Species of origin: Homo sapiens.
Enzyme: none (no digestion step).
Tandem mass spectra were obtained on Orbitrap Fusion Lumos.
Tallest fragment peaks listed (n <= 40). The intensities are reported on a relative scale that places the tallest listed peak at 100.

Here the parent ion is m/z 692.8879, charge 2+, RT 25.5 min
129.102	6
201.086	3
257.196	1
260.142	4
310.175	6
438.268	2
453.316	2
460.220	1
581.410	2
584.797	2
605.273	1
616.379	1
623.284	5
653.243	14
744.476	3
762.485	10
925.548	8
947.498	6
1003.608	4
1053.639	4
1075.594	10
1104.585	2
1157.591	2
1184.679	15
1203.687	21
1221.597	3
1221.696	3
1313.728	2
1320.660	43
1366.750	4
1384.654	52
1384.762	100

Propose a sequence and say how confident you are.
AEMKYPKVKKY, probability 99%

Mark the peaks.
310.175	y2
438.268	y3
762.485	y6
925.548	y7
1053.639	y8
1184.679	y9
1313.728	y10
201.086	b2
460.220	b4
623.284	b5
947.498	b8
1075.594	b9
1203.687	b10
605.273	b5-H2O
1384.762	parent
453.316	internal PKVK
581.410	internal PKVKK

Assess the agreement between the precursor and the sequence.
The error is +2.0 ppm, given a calculated m/z of 692.8865.

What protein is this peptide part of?
Lysine-specific demethylase 2B (KDM2B, Q8NHM5), residues 219 to 229.

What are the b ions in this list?
b2, b4, b5, b8, b9 and b10.